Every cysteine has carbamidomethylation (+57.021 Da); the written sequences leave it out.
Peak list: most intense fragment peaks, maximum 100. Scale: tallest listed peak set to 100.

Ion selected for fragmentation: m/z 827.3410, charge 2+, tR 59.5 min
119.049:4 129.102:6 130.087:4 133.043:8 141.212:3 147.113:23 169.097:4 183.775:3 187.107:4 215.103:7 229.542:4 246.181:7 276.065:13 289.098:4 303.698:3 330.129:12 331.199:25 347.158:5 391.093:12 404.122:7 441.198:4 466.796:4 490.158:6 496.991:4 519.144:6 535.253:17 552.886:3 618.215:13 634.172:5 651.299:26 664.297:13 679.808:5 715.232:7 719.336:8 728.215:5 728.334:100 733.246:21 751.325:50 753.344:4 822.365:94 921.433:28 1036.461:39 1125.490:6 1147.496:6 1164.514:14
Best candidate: VDDCQDVASECEVK
Confidence in the match: confident, 99%
Other contenders: n/a
Theoretical neutral mass: 1652.6658 Da
Precursor mass error: +1.0 ppm
Bonds covered: 11 of 13
Protein: Thioredoxin (TXN, P10599)
Species: Homo sapiens
Observed mass: 1652.667 Da
Peak annotations:
ion	m/z
y(1)	147.113
y(2)	246.181
y(4)	535.253
y(5)	664.297
y(6)	751.325
y(7)	822.365
y(8)	921.433
y(9)	1036.461
y(10)	1164.514
b(2)	215.103
b(3)	330.129
b(4)	490.158
b(5)	618.215
b(6)	733.246
y(1)-H2O	129.102
y(1)-NH3	130.087
y(10)-NH3	1147.496
b(6)-H2O	715.232
a(2)	187.107
internal DC	276.065
internal CQ	289.098
internal DDC	391.093
internal DCQ	404.122
immonium C(cam)	133.043

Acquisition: The material is from Homo sapiens. The sample: material: colorectal tissue, microdissected cells (FFPE); clinical group: cancer. Peptide fragmentation: HCD.